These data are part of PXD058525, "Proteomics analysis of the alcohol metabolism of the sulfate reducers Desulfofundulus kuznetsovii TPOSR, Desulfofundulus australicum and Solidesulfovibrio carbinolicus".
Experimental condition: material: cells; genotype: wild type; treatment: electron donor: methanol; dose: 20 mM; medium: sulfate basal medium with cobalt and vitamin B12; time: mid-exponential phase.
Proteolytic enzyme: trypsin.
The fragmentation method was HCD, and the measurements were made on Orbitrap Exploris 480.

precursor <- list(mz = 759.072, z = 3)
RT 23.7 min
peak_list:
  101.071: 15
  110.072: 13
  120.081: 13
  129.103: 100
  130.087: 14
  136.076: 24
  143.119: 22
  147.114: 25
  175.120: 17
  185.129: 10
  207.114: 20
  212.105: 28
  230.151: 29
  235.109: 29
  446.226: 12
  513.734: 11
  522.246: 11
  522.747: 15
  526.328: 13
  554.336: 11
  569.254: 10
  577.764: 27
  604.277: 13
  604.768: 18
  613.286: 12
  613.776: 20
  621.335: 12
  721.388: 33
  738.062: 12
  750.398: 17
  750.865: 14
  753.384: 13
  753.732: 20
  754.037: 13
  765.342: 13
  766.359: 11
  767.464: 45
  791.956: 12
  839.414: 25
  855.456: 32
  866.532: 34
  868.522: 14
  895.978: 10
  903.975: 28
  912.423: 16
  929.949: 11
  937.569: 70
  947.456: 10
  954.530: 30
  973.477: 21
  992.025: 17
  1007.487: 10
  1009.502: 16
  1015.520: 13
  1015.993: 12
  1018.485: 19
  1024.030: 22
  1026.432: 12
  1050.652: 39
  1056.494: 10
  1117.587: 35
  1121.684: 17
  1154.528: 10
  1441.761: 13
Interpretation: TKTDM(ox)TAFNQALAVGRPPNVK (99%)
PTMs: oxidation on M5
Calculated monoisotopic mass: 2274.1791 Da
Backbone bonds with an ion: 13 of 20
Source protein: Ketose-bisphosphate aldolase (C3Y92_19605, A0A4P6HPT9)
Protein positions: 2-22
Order not shown by the fragments: T1-K2, T3-D4, M5-A7, G15-R16, P17-N19
Fragment ions:
y1+ 147.11
y5+ 554.34
y7+ 767.46
y8+ 866.53
y9+ 937.57
y10+ 1050.65
y11+ 1121.68
b2+ 230.15
b4+ 446.23
b7+ 765.34
b8+ 912.42
b9++ 513.73
b10+ 1154.53
b10++ 577.76
b11++ 613.29
b19++ 1015.52
y1-H2O+ 129.10
y1-NH3+ 130.09
b10-NH3++ 569.25
b11-H2O++ 604.28
b11-NH3++ 604.77
p-NH3+++ 753.38
imm. Q 101.07
imm. F 120.08